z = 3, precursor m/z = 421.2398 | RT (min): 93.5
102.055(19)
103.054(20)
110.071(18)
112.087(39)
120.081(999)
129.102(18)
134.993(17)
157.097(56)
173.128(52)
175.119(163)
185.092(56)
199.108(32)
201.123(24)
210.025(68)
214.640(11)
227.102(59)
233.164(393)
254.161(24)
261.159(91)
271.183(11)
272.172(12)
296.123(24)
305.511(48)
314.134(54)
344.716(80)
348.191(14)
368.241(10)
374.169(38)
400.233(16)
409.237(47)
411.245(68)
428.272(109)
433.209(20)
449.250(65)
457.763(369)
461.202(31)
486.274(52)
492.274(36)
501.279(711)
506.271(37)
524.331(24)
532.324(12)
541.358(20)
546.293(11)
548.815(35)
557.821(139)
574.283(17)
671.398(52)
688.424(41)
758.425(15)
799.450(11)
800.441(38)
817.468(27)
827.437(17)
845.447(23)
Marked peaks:
175.119 y1
428.272 y3
214.640 y3^2
541.358 y4
271.183 y4^2
688.424 y5
344.716 y5^2
817.468 y6
409.237 y6^2
457.763 y7^2
305.511 y7^3
501.279 y8^2
557.821 y9^2
261.159 b2
348.191 b3
574.283 b5
411.245 y3-NH3
524.331 y4-NH3
671.398 y5-NH3
799.450 y6-H2O
800.441 y6-NH3
400.233 y6-H2O^2
449.250 y7-NH3^2
492.274 y8-H2O^2
548.815 y9-H2O^2
233.164 a2
546.293 a5
157.097 internal SP-CO
173.128 internal LS-CO
185.092 internal SP
199.108 internal PE-CO
201.123 internal LS
227.102 internal PE
254.161 internal PR
296.123 internal SPE-H2O
314.134 internal SPE
374.169 internal PEF
461.202 internal SPEF
102.055 immonium E
112.087 immonium R-NH3
120.081 immonium F
Peptide: FLSPEFIPRR, very high, 99%
Mods: none
Formula: C60H92N16O14
Monoisotopic mass: 1260.6979 Da
Error: -0.3 ppm
Bonds covered: 8 of 9
Protein match: Large ribosomal subunit protein bL19m (MRPL19, P49406)
Location: 75-84
Precursor neutral mass: 1260.698 Da
Residues the ladder does not order: P8-R9

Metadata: The study's record names Homo sapiens and Mus musculus. The digestion used trypsin. Tandem mass spectra were obtained on Q Exactive.